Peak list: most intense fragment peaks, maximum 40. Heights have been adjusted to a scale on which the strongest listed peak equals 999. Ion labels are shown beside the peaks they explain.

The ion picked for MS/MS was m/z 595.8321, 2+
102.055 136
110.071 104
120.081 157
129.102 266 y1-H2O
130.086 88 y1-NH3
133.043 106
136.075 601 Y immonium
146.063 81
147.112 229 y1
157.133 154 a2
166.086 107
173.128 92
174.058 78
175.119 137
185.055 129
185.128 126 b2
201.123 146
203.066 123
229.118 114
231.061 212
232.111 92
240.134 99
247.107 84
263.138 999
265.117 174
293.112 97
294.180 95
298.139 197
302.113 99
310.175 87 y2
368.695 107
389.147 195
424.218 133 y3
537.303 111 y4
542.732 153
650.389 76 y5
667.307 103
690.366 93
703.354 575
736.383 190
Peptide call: LANNQIINYK - 99%
Modifications: none
Molecular formula: C53H87N15O16
Calculated monoisotopic mass: 1189.6455 Da
Mass error: +3.5 ppm
Explained intensity: 27%
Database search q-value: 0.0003

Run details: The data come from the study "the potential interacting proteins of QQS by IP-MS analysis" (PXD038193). The sample analysed here came from Arabidopsis thaliana. Sample details: material: anthers; time: flower stage 12-15; genotype: wild type; extract: anti-FLAG immunoprecipitation. Digestion: trypsin. Instrument used: LTQ. Fragmentation used: HCD.